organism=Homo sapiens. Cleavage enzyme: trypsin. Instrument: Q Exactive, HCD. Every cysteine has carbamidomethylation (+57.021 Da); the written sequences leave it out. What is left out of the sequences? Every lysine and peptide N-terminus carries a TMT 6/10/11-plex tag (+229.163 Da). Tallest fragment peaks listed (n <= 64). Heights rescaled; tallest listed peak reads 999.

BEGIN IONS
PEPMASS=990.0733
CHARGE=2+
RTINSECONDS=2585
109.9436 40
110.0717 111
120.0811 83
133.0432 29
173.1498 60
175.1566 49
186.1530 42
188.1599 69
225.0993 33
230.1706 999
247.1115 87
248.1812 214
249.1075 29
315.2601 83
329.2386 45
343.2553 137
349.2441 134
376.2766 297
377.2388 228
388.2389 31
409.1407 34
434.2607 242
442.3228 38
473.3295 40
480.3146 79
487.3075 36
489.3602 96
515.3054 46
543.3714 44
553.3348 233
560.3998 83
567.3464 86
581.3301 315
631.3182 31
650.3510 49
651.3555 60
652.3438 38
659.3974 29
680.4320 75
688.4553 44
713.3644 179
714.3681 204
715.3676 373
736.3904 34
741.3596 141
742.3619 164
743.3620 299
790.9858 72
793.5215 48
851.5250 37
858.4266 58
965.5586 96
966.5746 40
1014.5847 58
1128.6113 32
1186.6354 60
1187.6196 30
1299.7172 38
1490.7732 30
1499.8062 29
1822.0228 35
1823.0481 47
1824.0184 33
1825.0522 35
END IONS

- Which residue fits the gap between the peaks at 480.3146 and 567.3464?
  The gap comes to 87.0318. The residue that fits is serine (S), residue mass 87.0320.

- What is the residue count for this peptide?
  Residue count: 13.

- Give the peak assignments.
  110.0717: imm. H
230.1706: tag ion
315.2601: a1
343.2553: b1
376.2766: y1
480.3146: b2
489.3602: y2
543.3714: y3-17
560.3998: y3
567.3464: b3
680.4320: b4
688.4553: y4
793.5215: b5
851.5250: y5
965.5586: b7
1014.5847: y6
1186.6354: y8
1299.7172: y9
1490.7732: b11

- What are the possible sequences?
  {"LHSLLGDYYQAIK": 0.99}

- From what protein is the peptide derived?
  Eukaryotic translation initiation factor 3 subunit L (EIF3L, Q9Y262), residues 280 to 292.